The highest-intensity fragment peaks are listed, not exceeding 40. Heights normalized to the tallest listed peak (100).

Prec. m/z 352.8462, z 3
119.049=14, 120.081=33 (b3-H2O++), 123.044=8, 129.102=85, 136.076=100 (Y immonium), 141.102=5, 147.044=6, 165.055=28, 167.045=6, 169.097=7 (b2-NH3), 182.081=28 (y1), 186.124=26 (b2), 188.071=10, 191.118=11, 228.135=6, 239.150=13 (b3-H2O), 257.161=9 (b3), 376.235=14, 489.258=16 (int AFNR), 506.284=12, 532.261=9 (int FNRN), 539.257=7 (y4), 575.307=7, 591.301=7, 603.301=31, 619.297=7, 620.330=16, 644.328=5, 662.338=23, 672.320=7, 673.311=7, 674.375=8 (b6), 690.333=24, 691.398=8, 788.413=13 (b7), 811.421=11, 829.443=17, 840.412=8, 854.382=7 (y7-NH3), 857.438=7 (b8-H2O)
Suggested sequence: GKAFNRNSY
Probability: 99%
Not ruled out: none
Chemical formula: C46H69N15O14
Cleavages seen: 6 of 8
Protein match: Zinc finger protein with KRAB and SCAN domains 1 (ZKSCAN1, P17029)
Location: 495-503
Neutral mass: 1055.517 Da
Order not shown by the fragments: G1-K2, F4-N5

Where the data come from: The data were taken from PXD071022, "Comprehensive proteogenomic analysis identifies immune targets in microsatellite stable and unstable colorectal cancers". Species: Homo sapiens. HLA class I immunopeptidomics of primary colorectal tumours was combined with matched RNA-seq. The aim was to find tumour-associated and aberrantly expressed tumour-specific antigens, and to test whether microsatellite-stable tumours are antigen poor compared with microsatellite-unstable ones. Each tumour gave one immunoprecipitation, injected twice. Experimental condition: material: primary tumor tissue (colon); clinical group: colorectal adenocarcinoma; extract: HLA class I peptides (W6/32 immunoprecipitation). The peptides under study were measured in the absence of a protease digestion step. MS/MS acquired on Orbitrap Ascend.